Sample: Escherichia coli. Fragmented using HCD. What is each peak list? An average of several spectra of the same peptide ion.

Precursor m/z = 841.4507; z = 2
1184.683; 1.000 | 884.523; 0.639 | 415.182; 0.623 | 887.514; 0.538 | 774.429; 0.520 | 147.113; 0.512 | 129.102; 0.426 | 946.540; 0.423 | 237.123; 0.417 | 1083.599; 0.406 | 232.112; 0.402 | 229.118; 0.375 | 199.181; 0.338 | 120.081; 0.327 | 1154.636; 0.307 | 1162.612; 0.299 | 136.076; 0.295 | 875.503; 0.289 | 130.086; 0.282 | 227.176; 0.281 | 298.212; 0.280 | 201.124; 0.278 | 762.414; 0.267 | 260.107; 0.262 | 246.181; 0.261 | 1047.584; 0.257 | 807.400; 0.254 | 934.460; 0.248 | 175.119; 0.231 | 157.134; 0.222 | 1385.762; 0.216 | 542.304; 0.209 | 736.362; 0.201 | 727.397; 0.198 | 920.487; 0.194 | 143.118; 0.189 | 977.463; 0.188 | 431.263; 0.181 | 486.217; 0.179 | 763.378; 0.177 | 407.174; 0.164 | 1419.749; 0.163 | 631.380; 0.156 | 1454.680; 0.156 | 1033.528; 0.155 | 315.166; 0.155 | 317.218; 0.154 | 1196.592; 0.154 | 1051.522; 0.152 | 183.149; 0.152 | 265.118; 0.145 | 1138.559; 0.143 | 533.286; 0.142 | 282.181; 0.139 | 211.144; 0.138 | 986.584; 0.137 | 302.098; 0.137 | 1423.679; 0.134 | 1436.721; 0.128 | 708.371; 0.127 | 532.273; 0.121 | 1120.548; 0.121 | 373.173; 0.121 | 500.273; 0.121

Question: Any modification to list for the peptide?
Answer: No, none to report.

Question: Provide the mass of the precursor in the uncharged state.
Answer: 1680.887 Da, which is the difference m/z − 1.00728 multiplied by 2.

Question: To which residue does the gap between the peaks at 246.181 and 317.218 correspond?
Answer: The distance between the peaks is 71.037, which fits the residue mass of alanine (A), 71.037.

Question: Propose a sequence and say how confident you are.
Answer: LDADIAHALMSINAVK
Assignment confidence: 0.99

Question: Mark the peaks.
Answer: 129.102 y1-H2O, 130.086 y1-NH3, 147.113 y1, 201.124 a2, 229.118 b2, 246.181 y2, 302.098 int. DAD, 315.166 int. SIN, 317.218 y3, 415.182 b4, 431.263 y4, 542.304 y10 2+, 631.380 y6, 708.371 a7, 727.397 y14 2+, 736.362 b7, 762.414 y7, 807.400 b8, 875.503 y8, 920.487 b9, 946.540 y9, 1051.522 b10, 1083.599 y10, 1120.548 b11-H2O, 1138.559 b11, 1154.636 y11, 1436.721 b14

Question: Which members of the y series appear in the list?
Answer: y1, y2, y3, y4, y6, y7, y8, y9, y10, y11 and y14.

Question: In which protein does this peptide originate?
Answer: Chorismate synthase (aroC, P12008), residues 226 to 241.